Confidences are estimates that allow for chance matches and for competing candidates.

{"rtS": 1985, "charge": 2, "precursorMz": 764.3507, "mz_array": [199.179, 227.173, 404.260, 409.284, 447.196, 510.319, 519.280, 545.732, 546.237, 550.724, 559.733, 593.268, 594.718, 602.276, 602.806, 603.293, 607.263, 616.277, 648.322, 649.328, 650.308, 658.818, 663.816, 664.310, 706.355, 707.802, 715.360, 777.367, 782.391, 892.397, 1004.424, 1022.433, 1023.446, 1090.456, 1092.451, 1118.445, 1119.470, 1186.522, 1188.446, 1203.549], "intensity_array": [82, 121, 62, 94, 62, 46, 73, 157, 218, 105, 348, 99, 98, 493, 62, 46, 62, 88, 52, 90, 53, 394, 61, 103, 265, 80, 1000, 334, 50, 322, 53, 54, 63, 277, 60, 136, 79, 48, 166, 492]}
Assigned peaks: y(3) (404.26) | y(4) (519.28) | y(5) (648.32) | y(6) (777.37) | y(7) (892.40) | y(9) (1188.45) | y(9) 2+ (594.72) | y(11) 2+ (707.80) | b(2) (227.17) | y(8)-NH3 (1004.42) | y(9)-H3PO4 (1090.46) | y(9)-H3PO4 2+ (545.73) | y(10)-H3PO4 (1203.55) | y(10)-H3PO4 2+ (602.28) | y(11)-H3PO4 2+ (658.82) | b(4)-H3PO4 (409.28) | b(7)-H3PO4 (782.39) | a(2) (199.18) | p-H3PO4 2+ (715.36)
ID: LLLS(ph)EDEEDTKR (almost certain, 99%)
Calculated monoisotopic mass: 1526.6865 Da | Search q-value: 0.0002 | Observed mass: 1526.687 Da | Cleavage: one end was not made by the enzyme | Residues the ladder does not order: S4-E5, T10-R12

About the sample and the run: The sample was sourced from Homo sapiens. Cleavage enzyme: trypsin. Spectra were acquired on autoflex.